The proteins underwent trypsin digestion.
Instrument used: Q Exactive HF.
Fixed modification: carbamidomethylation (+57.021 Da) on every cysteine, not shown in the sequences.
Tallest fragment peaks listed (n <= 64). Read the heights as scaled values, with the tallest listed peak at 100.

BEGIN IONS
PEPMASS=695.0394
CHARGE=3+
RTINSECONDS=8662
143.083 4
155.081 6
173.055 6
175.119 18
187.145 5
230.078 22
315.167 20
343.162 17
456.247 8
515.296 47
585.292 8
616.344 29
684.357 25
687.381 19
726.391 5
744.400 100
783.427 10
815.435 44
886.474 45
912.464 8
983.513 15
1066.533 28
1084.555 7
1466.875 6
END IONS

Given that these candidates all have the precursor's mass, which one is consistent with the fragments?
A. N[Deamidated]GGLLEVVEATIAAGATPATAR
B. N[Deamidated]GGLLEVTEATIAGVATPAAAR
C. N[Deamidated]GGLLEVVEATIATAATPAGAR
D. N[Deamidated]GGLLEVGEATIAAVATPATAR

Chosen: A (N[Deamidated]GGLLEVVEATIAAGATPATAR).

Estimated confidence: 0.98
Matched peaks: 143.083 = int AA | 173.055 = b2 | 175.119 = y1 | 230.078 = b3 | 315.167 = a4 | 343.162 = b4 | 456.247 = b5 | 515.296 = y5 | 585.292 = b6 | 616.344 = y6 | 684.357 = b7 | 687.381 = y7 | 726.391 = y8-H2O | 744.400 = y8 | 783.427 = b8 | 815.435 = y9 | 886.474 = y10 | 912.464 = b9 | 983.513 = b10 | 1066.533 = b11-H2O | 1084.555 = b11